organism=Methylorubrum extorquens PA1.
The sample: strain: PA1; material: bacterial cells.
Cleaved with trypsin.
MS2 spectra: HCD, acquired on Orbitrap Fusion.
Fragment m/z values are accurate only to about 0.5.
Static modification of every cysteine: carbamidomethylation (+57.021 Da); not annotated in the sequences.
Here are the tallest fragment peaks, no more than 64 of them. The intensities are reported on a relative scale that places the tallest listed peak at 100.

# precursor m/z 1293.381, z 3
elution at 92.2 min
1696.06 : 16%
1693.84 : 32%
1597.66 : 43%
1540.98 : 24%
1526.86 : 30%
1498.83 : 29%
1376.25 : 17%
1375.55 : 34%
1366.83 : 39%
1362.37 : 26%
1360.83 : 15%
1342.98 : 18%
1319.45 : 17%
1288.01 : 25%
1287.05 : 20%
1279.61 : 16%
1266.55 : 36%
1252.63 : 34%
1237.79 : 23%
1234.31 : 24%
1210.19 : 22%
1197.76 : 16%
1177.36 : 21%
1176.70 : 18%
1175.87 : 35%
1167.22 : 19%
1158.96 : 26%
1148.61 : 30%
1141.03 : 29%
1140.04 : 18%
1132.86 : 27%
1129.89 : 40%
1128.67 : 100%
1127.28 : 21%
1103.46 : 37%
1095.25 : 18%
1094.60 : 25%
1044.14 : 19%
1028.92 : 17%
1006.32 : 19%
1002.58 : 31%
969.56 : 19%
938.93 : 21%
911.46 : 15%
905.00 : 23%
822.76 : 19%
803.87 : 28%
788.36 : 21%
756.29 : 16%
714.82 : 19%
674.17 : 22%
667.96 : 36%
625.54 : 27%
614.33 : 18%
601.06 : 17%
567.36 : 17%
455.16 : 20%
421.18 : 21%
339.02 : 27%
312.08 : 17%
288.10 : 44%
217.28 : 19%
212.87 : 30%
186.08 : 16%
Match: VLTEAAVNGKVDTLDGLKEN[Deamidated]VIVGSLIPAGTGSLAADIR, toss-up, 55% / VLTEAAVNGKVDTLDGLKENVIVGSLIPAGTGSLAADIR via the M+1 peak, long shot, 15%
Fragment matches (first sequence): y2 288.10, b6-H2O 567.36, y12 1128.67, b22++ 1141.03, y23++ 1148.61, b12 or b37+++ 1197.76, b24-H2O++ 1210.19, y25++ 1234.31, b26++ 1319.45, b27-H2O++ 1366.83, b27++ 1375.55, y16 1498.83, b15 1526.86, y31++ 1540.98, y17 or y32++ 1597.66, b35-H2O++ or y18-NH3 1693.84